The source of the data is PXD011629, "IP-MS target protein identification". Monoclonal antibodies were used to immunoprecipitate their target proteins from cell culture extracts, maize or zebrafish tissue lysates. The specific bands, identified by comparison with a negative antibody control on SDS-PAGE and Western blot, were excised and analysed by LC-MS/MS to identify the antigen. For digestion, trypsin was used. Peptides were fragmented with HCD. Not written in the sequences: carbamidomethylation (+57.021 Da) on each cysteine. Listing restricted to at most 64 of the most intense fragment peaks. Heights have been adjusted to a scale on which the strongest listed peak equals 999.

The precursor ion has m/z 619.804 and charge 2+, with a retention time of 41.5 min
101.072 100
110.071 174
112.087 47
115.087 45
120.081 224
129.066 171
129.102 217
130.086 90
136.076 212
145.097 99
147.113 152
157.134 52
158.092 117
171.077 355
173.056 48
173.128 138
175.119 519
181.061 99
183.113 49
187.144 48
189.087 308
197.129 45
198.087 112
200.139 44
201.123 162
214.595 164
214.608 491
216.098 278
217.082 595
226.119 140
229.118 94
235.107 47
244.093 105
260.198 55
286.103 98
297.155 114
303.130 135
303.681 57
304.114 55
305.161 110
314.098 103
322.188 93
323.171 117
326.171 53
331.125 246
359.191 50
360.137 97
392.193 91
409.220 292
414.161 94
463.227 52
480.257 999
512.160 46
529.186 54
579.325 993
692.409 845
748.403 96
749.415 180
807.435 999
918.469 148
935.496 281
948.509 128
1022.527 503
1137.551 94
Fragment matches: 101.07 is imm Q | 112.09 is imm R-17 | 120.08 is imm F | 158.09 is y1-17 | 175.12 is y1 | 189.09 is a2 | 198.09 is int. SQ-18 | 201.12 is int. DL-28 | 216.10 is int. SQ | 217.08 is b2 | 229.12 is int. DL | 235.11 is int. SF | 244.09 is int. QD | 286.10 is b3-18 | 304.11 is b3 | 305.16 is y2-17 | 322.19 is y2 | 331.13 is int. DSQ | 392.19 is y3-17 | 409.22 is y3 | 414.16 is b4-18 | 463.23 is y4-17 | 480.26 is y4 | 529.19 is b5-18 | 579.33 is y5 | 692.41 is y6 | 807.44 is y7 | 918.47 is y8-17 | 935.50 is y8 | 1022.53 is y9 | 1137.55 is y10
Top candidate: TDSQDLVASFR
Estimated confidence: near certain
Mods: none
Elemental formula: C52H83N15O20
Protein match: Retinoblastoma-binding protein 5 (RBBP5, Q15291)
Residues: 180-190
Species: Homo sapiens
Measured neutral mass: 1237.593 Da
Order not shown by the fragments: none